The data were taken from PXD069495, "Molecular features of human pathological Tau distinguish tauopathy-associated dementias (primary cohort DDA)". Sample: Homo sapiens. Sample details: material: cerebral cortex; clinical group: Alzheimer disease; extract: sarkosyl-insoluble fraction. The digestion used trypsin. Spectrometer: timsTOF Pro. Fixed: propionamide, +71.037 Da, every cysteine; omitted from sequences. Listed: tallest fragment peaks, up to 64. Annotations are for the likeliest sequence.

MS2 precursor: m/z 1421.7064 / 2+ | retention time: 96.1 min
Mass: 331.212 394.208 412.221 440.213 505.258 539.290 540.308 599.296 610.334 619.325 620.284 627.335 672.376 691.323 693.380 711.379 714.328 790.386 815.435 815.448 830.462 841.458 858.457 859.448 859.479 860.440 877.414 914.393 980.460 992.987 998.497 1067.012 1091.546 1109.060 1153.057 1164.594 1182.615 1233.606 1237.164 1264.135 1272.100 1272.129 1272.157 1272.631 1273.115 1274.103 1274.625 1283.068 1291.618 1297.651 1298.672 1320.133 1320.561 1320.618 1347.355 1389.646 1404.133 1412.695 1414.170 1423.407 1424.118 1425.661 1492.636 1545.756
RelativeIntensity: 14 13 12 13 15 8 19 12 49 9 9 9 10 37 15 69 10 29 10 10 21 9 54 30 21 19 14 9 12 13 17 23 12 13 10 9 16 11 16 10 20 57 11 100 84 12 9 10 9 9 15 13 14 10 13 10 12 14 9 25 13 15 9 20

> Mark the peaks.
331.21 (y3 +GVR), 505.26 (y4 +C), 620.28 (y5 +D), 691.32 (y6 +A), 790.39 (y7 +V), 1091.55 (y10 +LGM), 1233.61 (y12 +AA), 1545.76 (y16), 992.99 (y20++), 1272.13 (y26++), 539.29 (b5), 610.33 (b6 +A), 711.38 (b7 +T), 858.46 (b8 +F), 1182.62 (b11 +PVQ), 1297.65 (b12 +D), 1272.63 (y13-H2O), 1320.13 (y27-NH3++), 693.38 (b7-H2O), 830.46 (a8), 1412.70 (parent-H2O++), 412.22 (int. PAAAT), 440.21 (int. PVQD)

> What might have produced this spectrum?
WLPAAATFPVQDPASGAALGMVADCGVR
Match probability: 0.98

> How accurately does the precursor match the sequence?
Since the calculated m/z is 1421.7044, the error works out to +1.4 ppm.